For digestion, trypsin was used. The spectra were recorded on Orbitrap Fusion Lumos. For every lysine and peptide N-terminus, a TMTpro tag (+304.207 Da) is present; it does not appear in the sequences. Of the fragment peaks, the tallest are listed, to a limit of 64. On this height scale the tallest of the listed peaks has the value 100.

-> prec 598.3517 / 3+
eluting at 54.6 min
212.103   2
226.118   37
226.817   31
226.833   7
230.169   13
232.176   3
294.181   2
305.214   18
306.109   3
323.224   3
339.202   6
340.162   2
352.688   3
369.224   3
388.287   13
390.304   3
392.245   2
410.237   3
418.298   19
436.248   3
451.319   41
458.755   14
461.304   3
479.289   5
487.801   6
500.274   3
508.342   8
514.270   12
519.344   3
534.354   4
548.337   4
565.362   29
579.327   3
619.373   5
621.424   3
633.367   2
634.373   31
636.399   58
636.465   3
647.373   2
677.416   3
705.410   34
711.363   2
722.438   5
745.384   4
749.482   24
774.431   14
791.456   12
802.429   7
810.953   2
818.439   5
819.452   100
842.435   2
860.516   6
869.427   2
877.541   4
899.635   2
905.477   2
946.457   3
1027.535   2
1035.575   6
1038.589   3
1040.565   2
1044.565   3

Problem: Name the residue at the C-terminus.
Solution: Lysine, K.

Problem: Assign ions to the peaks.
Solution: y1 = 451.319, y2 = 565.362, y3 = 636.399, y4 = 749.482, y5 = 877.541, y6^2 = 487.801, b1 = 418.298, b2 = 519.344, b3 = 634.373, b4 = 705.410, b5 = 819.452, b7 = 1044.565, y2-NH3 = 548.337, y3-NH3 = 619.373, y5-NH3 = 860.516, y6-NH3^2 = 479.289, b5-NH3 = 802.429, b7-NH3 = 1027.535, a1 = 390.304, a4 = 677.416, a5 = 791.456, internal NP = 212.103, internal PQ = 226.118, internal PQI = 339.202, internal NPQ = 340.162, internal PQIA = 410.237, intact tag = 305.214

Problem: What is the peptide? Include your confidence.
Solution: ITDANPQIANK (firm)